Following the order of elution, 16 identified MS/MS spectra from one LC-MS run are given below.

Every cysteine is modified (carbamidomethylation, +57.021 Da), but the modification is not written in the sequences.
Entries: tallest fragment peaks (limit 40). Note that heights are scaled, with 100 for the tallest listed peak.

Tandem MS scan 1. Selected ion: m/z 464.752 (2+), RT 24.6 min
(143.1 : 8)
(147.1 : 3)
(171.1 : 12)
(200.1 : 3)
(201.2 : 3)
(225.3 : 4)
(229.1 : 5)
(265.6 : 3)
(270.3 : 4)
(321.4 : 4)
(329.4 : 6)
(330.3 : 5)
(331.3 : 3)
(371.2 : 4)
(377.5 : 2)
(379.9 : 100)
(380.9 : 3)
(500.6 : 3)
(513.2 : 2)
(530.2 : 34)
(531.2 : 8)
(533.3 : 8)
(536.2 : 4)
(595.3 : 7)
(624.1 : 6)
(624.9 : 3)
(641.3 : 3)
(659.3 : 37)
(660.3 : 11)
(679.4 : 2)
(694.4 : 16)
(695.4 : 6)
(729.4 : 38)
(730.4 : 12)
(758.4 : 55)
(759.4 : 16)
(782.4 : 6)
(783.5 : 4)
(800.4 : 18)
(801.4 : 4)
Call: AVVEHM(ox)VK (99%)
Modifications: oxidation on M6
Cleavages seen: 5 of 7
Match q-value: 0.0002
Protein's organism: Bdellovibrio bacteriovorus
Neutral mass: 927.489 Da
Order not fixed by the main ion series: A1-V2, M6-V7
Fragment ions: y1+ +K = 147.1 | y4+ +HM(ox)V = 530.2 | y4++ = 265.6 | y5+ +E = 659.3 | y6+ +V = 758.4 | y6++ = 379.9 | b2+ +AV = 171.1 | b5+ +VEH = 536.2 | b7+ +M(ox)V = 782.4 | y2-NH3+ = 229.1 | y4-NH3+ = 513.2 | y5-H2O+ = 641.3 | a2+ = 143.1 | y4+ iso1 = 531.2 | y5+ iso1 = 660.3 | y6+ iso1 = 759.4 | b7+ iso1 = 783.5

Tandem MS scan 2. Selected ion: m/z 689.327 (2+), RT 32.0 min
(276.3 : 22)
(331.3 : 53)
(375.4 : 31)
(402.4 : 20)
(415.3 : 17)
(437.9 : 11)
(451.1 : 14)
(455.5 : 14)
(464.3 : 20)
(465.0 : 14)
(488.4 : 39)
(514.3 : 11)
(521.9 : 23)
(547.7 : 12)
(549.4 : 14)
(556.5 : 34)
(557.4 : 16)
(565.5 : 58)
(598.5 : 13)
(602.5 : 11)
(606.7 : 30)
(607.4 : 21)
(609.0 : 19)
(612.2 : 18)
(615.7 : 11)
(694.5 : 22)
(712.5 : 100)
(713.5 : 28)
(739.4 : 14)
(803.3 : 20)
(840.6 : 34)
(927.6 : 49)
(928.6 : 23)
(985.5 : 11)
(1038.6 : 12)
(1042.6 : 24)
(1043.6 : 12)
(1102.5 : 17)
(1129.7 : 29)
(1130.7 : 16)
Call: M(ox)TSDSQHSLVTR (99%)
Modifications: oxidation on M1
Cleavages seen: 10 of 11
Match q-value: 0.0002
Protein's organism: Bdellovibrio bacteriovorus
Neutral mass: 1376.639 Da
Order not fixed by the main ion series: M1-T2
Fragment ions: y2+ +TR = 276.3 | y3+ +V = 375.4 | y4+ +L = 488.4 | y6+ +HS = 712.5 | y7+ +Q = 840.6 | y8+ +S = 927.6 | y8++ = 464.3 | y9+ +D = 1042.6 | y9++ = 521.9 | y10+ +S = 1129.7 | y10++ = 565.5 | b4+ = 451.1 | b7+ +SQH = 803.3 | b7++ = 402.4 | b10+ +SLV = 1102.5 | b11++ +T = 602.5 | y6-H2O+ = 694.5 | y8-H2O++ = 455.5 | y10-H2O++ = 556.5 | b9-H2O+ = 985.5 | y6+ iso1 = 713.5 | y8+ iso1 = 928.6 | y9+ iso1 = 1043.6 | y10+ iso1 = 1130.7

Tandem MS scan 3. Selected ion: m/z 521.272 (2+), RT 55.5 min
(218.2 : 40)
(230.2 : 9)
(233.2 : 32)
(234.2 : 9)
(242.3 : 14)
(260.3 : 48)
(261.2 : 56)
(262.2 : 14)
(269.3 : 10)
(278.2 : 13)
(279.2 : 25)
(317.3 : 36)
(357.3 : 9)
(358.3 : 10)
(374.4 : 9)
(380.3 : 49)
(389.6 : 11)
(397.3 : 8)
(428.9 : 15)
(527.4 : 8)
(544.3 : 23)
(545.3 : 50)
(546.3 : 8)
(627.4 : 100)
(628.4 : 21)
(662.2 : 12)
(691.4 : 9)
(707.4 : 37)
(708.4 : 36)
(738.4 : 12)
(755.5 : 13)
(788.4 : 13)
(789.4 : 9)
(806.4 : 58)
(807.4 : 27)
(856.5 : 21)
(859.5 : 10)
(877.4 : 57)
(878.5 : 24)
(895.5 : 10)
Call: QGTQFYVAK (99%)
Modifications: none
Cleavages seen: 6 of 8
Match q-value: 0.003
Protein's organism: Bdellovibrio bacteriovorus
Neutral mass: 1040.529 Da
Order not fixed by the main ion series: Q1-G2, F5-Y6
Fragment ions: y2+ +AK = 218.2 | y3+ +V = 317.3 | y5+ +FY = 627.4 | y6+ +Q = 755.5 | y7+ +T = 856.5 | y7++ = 428.9 | b8+ = 895.5 | y6-NH3+ = 738.4 | b3-H2O+ = 269.3 | b4-H2O+ = 397.3 | b5-H2O+ = 544.3 | b5-NH3+ = 545.3 | b6-H2O+ = 707.4 | b7-H2O+ = 806.4 | b8-H2O+ = 877.4 | b5-NH3+ iso1 = 546.3 | y5+ iso1 = 628.4

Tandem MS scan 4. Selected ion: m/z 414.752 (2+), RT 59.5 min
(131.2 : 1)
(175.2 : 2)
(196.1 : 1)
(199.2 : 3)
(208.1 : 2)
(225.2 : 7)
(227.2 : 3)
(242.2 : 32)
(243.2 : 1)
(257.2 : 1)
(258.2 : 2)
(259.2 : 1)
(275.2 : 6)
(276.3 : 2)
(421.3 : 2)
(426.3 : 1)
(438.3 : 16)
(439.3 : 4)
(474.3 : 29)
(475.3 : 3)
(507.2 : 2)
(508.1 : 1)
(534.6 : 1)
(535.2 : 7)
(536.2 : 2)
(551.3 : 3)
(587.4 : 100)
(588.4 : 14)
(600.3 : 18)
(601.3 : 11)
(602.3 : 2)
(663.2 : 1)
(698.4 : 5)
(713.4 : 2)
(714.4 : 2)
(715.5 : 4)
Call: IQIAVER (99%)
Modifications: none
Cleavages seen: 5 of 6
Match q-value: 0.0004
Protein's organism: Bdellovibrio bacteriovorus
Neutral mass: 827.489 Da
Order not fixed by the main ion series: V5-E6
Fragment ions: y1+ +R = 175.2 | y4+ +AVE = 474.3 | y5+ +I = 587.4 | y6+ +Q = 715.5 | b2+ +IQ = 242.2 | b4+ +IA = 426.3 | y6-NH3+ = 698.4 | b2-NH3+ = 225.2 | y4+ iso1 = 475.3 | y5+ iso1 = 588.4

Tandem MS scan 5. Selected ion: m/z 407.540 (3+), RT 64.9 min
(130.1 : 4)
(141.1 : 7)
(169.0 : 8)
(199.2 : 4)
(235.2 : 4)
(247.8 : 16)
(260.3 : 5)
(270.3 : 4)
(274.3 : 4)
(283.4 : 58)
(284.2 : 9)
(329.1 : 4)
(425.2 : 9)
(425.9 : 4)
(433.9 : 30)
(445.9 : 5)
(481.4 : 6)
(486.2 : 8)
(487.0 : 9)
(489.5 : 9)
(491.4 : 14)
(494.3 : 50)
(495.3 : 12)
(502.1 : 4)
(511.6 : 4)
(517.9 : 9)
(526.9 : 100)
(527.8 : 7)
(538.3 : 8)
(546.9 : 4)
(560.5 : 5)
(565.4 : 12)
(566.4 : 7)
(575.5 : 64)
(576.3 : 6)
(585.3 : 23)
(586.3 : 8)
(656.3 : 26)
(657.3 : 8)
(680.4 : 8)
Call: APADWDAPHIK (99%)
Modifications: none
Cleavages seen: 9 of 10
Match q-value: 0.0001
Protein's organism: Bdellovibrio bacteriovorus
Neutral mass: 1219.598 Da
Order not fixed by the main ion series: I10-K11
Fragment ions: y2+ +IK = 260.3 | y3++ +H = 199.2 | y4+ +P = 494.3 | y4++ = 247.8 | y5+ +A = 565.4 | y5++ = 283.4 | y6+ +D = 680.4 | y7++ +W = 433.9 | y8++ +D = 491.4 | y9++ +A = 526.9 | y10++ +P = 575.5 | b2+ +AP = 169.0 | b6+ = 656.3 | b9++ +APH = 481.4 | y1-NH3+ = 130.1 | y9-H2O++ = 517.9 | a2+ = 141.1 | y4+ iso1 = 495.3 | b6+ iso1 = 657.3

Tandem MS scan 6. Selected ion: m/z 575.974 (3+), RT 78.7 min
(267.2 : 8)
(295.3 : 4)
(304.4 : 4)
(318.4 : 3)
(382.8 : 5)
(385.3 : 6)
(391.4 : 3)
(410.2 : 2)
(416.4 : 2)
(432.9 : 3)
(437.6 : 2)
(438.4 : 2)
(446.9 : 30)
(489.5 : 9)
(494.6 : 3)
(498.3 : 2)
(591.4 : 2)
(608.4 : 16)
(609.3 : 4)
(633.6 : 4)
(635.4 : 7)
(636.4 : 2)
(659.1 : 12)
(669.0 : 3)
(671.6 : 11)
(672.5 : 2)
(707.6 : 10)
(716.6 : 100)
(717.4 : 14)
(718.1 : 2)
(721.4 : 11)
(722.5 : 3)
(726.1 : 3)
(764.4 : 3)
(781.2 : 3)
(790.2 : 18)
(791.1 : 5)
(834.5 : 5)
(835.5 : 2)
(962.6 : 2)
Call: FFDTLAYSQAAVHKK (85%); alternatively FDFIGALQILTNAM(ox)R (5%)
Modifications: none
Cleavages seen: 4 of 14
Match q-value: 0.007
Protein's organism: Bdellovibrio bacteriovorus
Neutral mass: 1724.900 Da
Order not fixed by the main ion series: T4-S8, Q9-K15
Fragment ions for the leading candidate: y7++ = 391.4 | y12++ = 659.1 | y13++ +D = 716.6 | y14++ +F = 790.2 | b2+ +FF = 295.3 | b3+ +D = 410.2 | y6-H2O+ = 635.4 | y7-NH3+ = 764.4 | y13-H2O++ = 707.6 | a2+ = 267.2 | y11++ or b11++ = 608.4

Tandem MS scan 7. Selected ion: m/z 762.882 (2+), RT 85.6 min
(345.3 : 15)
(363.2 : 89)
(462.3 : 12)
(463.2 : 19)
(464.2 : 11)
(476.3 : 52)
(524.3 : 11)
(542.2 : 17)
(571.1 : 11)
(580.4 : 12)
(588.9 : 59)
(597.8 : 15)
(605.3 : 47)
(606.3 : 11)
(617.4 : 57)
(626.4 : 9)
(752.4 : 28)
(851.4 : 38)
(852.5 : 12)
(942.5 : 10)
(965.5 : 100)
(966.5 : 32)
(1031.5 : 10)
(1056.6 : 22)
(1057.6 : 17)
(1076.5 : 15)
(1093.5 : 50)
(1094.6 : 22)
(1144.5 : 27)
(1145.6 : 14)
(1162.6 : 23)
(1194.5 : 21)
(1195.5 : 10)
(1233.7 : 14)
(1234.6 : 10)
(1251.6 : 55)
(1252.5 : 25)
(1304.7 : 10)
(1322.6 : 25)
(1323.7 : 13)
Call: TTAGTQNVFEISEK (99%)
Modifications: none
Cleavages seen: 10 of 13
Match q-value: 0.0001
Protein's organism: Bdellovibrio bacteriovorus
Neutral mass: 1523.749 Da
Order not fixed by the main ion series: S12-K14
Fragment ions: y3+ +SEK = 363.2 | y4+ +I = 476.3 | y5+ +E = 605.3 | y6+ +F = 752.4 | y7+ +V = 851.4 | y8+ +N = 965.5 | y9+ +Q = 1093.5 | y10+ +T = 1194.5 | y10++ = 597.8 | y11+ +G = 1251.6 | y11++ = 626.4 | y12+ +A = 1322.6 | b11+ = 1162.6 | y9-NH3+ = 1076.5 | y10-H2O++ = 588.9 | y11-H2O+ = 1233.7 | y11-H2O++ = 617.4 | y12-H2O+ = 1304.7 | b6-H2O+ = 542.2 | b10-H2O+ = 1031.5 | b11-H2O+ = 1144.5 | y5+ iso1 = 606.3 | y7+ iso1 = 852.5 | y8+ iso1 = 966.5 | y9+ iso1 = 1094.6 | y10+ iso1 = 1195.5 | y11+ iso1 = 1252.5 | y12+ iso1 = 1323.7

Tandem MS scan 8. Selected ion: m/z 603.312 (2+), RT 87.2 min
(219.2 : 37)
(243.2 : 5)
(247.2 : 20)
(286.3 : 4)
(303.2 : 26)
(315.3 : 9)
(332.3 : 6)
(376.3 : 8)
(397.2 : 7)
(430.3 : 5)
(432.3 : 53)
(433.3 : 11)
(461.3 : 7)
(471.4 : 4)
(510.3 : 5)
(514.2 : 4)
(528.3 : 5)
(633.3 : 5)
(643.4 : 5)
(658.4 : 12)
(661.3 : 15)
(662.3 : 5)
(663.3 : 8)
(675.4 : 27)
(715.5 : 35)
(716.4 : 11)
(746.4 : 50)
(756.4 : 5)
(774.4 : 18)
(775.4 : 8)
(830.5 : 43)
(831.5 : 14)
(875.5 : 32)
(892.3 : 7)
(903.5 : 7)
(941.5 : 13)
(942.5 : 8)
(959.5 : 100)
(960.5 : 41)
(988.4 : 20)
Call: FVEDGLIEQR (99%)
Modifications: none
Cleavages seen: 7 of 9
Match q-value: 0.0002
Protein's organism: Bdellovibrio bacteriovorus
Neutral mass: 1204.609 Da
Order not fixed by the main ion series: F1-V2, Q9-R10
Fragment ions: y2+ +QR = 303.2 | y3+ +E = 432.3 | y5+ +LI = 658.4 | y6+ +G = 715.5 | y7+ +D = 830.5 | y8+ +E = 959.5 | b2+ +FV = 247.2 | b3+ +E = 376.3 | b6+ +DGL = 661.3 | b7+ +I = 774.4 | b8+ +E = 903.5 | y2-NH3+ = 286.3 | y4-NH3+ = 528.3 | y8-H2O+ = 941.5 | y8-H2O++ = 471.4 | b6-H2O+ = 643.4 | b7-H2O+ = 756.4 | a2+ = 219.2 | a6+ = 633.3 | y3+ iso1 = 433.3 | b6+ iso1 = 662.3 | y6+ iso1 = 716.4 | b7+ iso1 = 775.4 | y7+ iso1 = 831.5 | y8+ iso1 = 960.5

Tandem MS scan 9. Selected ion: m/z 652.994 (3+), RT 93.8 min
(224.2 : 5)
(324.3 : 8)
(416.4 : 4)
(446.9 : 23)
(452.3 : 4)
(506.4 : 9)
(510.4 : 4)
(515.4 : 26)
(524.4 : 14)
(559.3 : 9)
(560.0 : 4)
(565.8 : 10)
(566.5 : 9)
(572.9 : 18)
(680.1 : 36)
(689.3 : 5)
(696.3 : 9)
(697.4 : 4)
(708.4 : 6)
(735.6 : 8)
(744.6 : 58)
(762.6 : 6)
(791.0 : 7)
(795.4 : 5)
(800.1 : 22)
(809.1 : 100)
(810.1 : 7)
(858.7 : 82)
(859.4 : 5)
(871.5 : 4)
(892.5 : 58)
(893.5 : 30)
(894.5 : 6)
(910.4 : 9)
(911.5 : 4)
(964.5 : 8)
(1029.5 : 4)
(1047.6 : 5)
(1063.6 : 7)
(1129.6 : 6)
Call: QLVEEDLTHPSYEIQR (99%)
Modifications: none
Cleavages seen: 10 of 15
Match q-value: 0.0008
Protein's organism: Bdellovibrio bacteriovorus
Neutral mass: 1955.960 Da
Order not fixed by the main ion series: Q1-L2, D6-L7, Y12-E13, I14-R16
Fragment ions: y3+ +IQR = 416.4 | y5+ +YE = 708.4 | y6+ +S = 795.4 | y7+ +P = 892.5 | y7++ = 446.9 | y8+ +H = 1029.5 | y8++ = 515.4 | y9++ +T = 565.8 | y11++ +DL = 680.1 | y12++ +E = 744.6 | y13++ +E = 809.1 | y14++ +V = 858.7 | y8-H2O++ = 506.4 | y13-H2O++ = 800.1 | b2-H2O+ = 224.2 | b3-NH3+ = 324.3 | b4-H2O+ = 452.3 | b6-H2O+ = 696.3 | b8-H2O+ = 910.4 | b9-H2O+ = 1047.6 | b9-H2O++ = 524.4 | y14+++ or b10-H2O++ = 572.9 | y7+ iso1 = 893.5

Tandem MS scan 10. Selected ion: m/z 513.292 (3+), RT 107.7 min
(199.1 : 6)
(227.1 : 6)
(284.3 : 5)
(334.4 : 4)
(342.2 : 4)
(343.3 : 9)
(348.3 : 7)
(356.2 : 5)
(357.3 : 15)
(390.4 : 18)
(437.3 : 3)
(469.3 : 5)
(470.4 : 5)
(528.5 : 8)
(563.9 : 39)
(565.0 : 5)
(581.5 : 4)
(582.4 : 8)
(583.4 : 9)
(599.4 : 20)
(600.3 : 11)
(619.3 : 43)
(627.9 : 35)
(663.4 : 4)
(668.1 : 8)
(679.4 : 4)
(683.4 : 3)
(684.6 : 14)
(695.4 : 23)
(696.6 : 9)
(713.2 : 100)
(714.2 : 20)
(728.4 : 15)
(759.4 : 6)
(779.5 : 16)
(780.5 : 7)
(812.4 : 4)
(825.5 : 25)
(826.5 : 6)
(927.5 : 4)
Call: YHVVTLPEELPLK (99%)
Modifications: none
Cleavages seen: 4 of 12
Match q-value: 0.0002
Protein's organism: Bdellovibrio bacteriovorus
Neutral mass: 1536.854 Da
Order not fixed by the main ion series: Y1-H2, V3-L6, E9-K13
Fragment ions: y5+ = 599.4 | y6+ +E = 728.4 | y7+ +P = 825.5 | y11++ = 619.3 | b6+ = 713.2 | b6-H2O+ = 695.4 | b6-H2O++ = 348.3 | y3+ or b6++ = 357.3 | b6+ iso1 = 714.2 | y7+ iso1 = 826.5

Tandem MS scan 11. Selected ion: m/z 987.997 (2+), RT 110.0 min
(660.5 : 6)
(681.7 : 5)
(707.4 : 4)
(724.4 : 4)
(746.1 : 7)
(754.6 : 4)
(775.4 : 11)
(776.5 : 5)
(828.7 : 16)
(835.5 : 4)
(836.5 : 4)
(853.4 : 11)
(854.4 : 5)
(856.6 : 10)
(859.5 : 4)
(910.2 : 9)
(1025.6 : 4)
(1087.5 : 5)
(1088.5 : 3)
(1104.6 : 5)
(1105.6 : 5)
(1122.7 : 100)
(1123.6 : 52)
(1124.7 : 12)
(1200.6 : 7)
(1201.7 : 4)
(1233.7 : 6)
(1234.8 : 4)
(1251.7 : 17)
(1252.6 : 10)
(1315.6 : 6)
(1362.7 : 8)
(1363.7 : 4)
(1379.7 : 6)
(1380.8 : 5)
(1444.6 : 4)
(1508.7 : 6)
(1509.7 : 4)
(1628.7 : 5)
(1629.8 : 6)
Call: VGYFEQEPHLDEALTVK (99%)
Modifications: none
Cleavages seen: 12 of 16
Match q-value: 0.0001
Protein's organism: Bdellovibrio bacteriovorus
Neutral mass: 1973.979 Da
Order not fixed by the main ion series: V1-G2, A13-L14, T15-K17
Fragment ions: y6+ = 660.5 | y7+ +D = 775.4 | y9+ +HL = 1025.6 | y10+ +P = 1122.7 | y11+ +E = 1251.7 | y12+ +Q = 1379.7 | y13+ +E = 1508.7 | y14++ +F = 828.7 | y15++ +Y = 910.2 | b6+ = 724.4 | b7+ +E = 853.4 | b9+ +PH = 1087.5 | b10+ +L = 1200.6 | b11+ +D = 1315.6 | b12+ +E = 1444.6 | b14+ +AL = 1628.7 | y10-H2O+ = 1104.6 | y11-H2O+ = 1233.7 | y12-NH3+ = 1362.7 | b6-NH3+ = 707.4 | b7-H2O+ = 835.5 | b7-NH3+ = 836.5 | b15-H2O++ = 856.6 | y7+ iso1 = 776.5 | b7+ iso1 = 854.4 | b9+ iso1 = 1088.5 | y10+ iso1 = 1123.6 | b10+ iso1 = 1201.7 | y11-H2O+ iso1 = 1234.8 | y11+ iso1 = 1252.6 | y12-NH3+ iso1 = 1363.7 | y12+ iso1 = 1380.8 | y13+ iso1 = 1509.7 | b14+ iso1 = 1629.8

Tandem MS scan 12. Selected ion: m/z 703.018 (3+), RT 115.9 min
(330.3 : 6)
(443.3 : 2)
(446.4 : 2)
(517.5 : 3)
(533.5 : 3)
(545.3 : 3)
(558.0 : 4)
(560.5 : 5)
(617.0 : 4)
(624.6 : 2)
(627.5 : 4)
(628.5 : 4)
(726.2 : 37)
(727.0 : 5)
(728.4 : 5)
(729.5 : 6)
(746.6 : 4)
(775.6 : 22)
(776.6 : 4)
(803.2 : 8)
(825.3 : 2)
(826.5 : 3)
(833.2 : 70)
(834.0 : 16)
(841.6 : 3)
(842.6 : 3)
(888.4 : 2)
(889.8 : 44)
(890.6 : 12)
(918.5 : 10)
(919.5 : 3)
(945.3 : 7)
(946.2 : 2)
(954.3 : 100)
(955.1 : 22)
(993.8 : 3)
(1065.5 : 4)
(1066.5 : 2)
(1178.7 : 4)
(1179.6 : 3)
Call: AEEIDVMSLSAADRPFVEK (99%)
Modifications: none
Cleavages seen: 6 of 18
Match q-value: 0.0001
Protein's organism: Bdellovibrio bacteriovorus
Neutral mass: 2106.032 Da
Order not fixed by the main ion series: A1-E2, D5-V6, M7-S8, S10-K19
Fragment ions: y10++ = 560.5 | y11++ +L = 617.0 | y13++ +MS = 726.2 | y15++ +DV = 833.2 | y16++ +I = 889.8 | y17++ +E = 954.3 | b3+ +AEE = 330.3 | b4+ +I = 443.3 | y6+ or y14++ = 775.6

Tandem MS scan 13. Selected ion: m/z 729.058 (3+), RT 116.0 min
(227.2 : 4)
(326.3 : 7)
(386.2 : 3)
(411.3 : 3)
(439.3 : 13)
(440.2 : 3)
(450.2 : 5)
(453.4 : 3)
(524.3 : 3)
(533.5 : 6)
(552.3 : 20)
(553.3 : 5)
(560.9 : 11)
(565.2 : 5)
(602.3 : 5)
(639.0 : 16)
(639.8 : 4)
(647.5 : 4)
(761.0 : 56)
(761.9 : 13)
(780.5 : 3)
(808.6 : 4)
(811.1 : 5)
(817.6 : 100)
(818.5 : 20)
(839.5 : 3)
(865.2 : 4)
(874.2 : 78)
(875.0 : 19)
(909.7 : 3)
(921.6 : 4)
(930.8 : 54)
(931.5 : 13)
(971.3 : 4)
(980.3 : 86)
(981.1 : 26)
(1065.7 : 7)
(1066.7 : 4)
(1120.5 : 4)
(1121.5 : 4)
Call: LIVLLIDERPEEVTDM(ox)QR (99%)
Modifications: oxidation on M16
Cleavages seen: 10 of 17
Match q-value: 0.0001
Protein's organism: Bdellovibrio bacteriovorus
Neutral mass: 2184.152 Da
Order not fixed by the main ion series: P10-T14, M16-R18
Fragment ions: y3+ +M(ox)QR = 450.2 | y4+ +D = 565.2 | y9+ = 1120.5 | y9++ = 560.9 | y10++ +R = 639.0 | y12++ +DE = 761.0 | y13++ +I = 817.6 | y14++ +L = 874.2 | y15++ +L = 930.8 | y16++ +V = 980.3 | b2+ +LI = 227.2 | b3+ +V = 326.3 | b4+ +L = 439.3 | b7+ +LID = 780.5 | b8+ +E = 909.7 | b9+ +R = 1065.7 | b9++ = 533.5 | b14++ = 811.1 | y15-H2O++ = 921.6 | b6-H2O+ = 647.5 | a4+ = 411.3 | b4+ iso1 = 440.2 | b9+ iso1 = 1066.7 | y9+ iso1 = 1121.5

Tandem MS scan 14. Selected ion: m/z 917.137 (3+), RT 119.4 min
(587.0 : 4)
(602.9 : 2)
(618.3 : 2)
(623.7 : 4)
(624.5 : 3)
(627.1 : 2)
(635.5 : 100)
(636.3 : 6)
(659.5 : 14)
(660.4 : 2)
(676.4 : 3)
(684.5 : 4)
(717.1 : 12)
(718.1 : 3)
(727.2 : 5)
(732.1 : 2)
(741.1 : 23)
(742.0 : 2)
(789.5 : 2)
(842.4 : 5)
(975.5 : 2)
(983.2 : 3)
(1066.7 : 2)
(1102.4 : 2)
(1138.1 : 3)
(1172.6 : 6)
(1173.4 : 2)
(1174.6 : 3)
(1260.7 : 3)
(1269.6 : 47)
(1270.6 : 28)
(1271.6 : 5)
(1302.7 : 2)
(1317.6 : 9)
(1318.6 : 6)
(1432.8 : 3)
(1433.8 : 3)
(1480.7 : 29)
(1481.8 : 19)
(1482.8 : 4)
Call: FIEEVRTEELAYPPQDTLAAELSK (90%)
Modifications: none
Cleavages seen: 4 of 23
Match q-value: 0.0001
Protein's organism: Bdellovibrio bacteriovorus
Neutral mass: 2748.389 Da
Order not fixed by the main ion series: F1-L10, P14-K24
Fragment ions: y11+ = 1172.6 | y11++ = 587.0 | y12+ +P = 1269.6 | y12++ = 635.5 | y13+ +Y = 1432.8 | y13++ = 717.1 | b10++ = 623.7 | b11+ +A = 1317.6 | b11++ = 659.5 | b12+ +Y = 1480.7 | b12++ = 741.1 | b13++ +P = 789.5 | y11+ iso1 = 1173.4 | y12+ iso1 = 1270.6 | b11+ iso1 = 1318.6 | y13+ iso1 = 1433.8 | b12+ iso1 = 1481.8

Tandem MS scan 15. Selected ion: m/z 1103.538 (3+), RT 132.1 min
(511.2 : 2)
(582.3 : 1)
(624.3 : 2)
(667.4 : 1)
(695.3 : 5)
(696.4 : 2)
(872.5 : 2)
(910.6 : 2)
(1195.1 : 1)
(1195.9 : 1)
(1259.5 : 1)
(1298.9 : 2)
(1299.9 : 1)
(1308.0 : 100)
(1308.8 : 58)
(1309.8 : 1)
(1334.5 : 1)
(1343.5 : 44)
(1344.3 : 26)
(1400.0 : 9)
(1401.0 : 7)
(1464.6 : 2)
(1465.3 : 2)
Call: AFYEIAPQTDLWILYGSTEAEPMAHIEGR (90%)
Modifications: none
Cleavages seen: 5 of 28
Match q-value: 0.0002
Protein's organism: Bdellovibrio bacteriovorus
Neutral mass: 3307.592 Da
Order not fixed by the main ion series: A1-Y3, P7-E21, P22-R29
Fragment ions: y8+ = 910.6 | y23++ = 1308.0 | y24++ +A = 1343.5 | y25++ +I = 1400.0 | y26++ +E = 1464.6 | b4+ = 511.2 | b5+ +I = 624.3 | b6+ +A = 695.3 | y23-H2O++ = 1298.9 | b6+ iso1 = 696.4

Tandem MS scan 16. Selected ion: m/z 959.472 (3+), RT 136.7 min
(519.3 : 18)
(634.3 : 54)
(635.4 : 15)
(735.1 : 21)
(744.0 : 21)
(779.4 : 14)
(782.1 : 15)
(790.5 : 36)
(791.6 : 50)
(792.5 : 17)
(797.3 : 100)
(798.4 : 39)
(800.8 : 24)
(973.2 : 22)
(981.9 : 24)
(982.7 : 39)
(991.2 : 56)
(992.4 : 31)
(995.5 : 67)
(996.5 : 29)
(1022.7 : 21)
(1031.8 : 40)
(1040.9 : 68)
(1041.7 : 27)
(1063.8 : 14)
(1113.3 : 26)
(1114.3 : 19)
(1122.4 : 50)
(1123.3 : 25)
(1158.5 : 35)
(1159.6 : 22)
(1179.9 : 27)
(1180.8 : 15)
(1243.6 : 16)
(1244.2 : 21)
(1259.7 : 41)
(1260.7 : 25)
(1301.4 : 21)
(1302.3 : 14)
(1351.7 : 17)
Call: LQIQHFFDSVTSTLTYVVYDQDTR (90%)
Modifications: none
Cleavages seen: 10 of 23
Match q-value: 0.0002
Protein's organism: Bdellovibrio bacteriovorus
Neutral mass: 2875.394 Da
Order not fixed by the main ion series: L1-L14
Fragment ions: y4+ = 519.3 | y5+ +D = 634.3 | y6+ +Y = 797.3 | y8+ +VV = 995.5 | y9+ +Y = 1158.5 | y10+ +T = 1259.7 | b17++ = 991.2 | b18++ +V = 1040.9 | b19++ +Y = 1122.4 | b20++ +D = 1179.9 | b21++ +Q = 1243.6 | b22++ +D = 1301.4 | b23++ +T = 1351.7 | y6-H2O+ = 779.4 | b13-H2O++ = 744.0 | b19-H2O++ = 1113.3 | y17++ or b17-H2O++ = 981.9 | y5+ iso1 = 635.4 | y6+ iso1 = 798.4 | y8+ iso1 = 996.5 | y9+ iso1 = 1159.6 | y10+ iso1 = 1260.7

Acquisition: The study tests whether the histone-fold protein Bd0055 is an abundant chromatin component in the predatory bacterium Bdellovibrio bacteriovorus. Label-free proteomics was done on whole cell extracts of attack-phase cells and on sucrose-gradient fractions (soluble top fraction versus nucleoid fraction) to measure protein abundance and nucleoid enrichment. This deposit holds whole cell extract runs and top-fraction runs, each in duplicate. Recorded for this sample: organism: Bdellovibrio bacteriovorus; material: cells; extract: sucrose gradient top fraction (soluble cytosolic proteins); method: LTQ Orbitrap Velos, CID, 120 min stepped gradient. The peptides come from proteins digested with trypsin. Ions fragmented via CID. Fragment masses are of low resolution, good to about 0.5 m/z.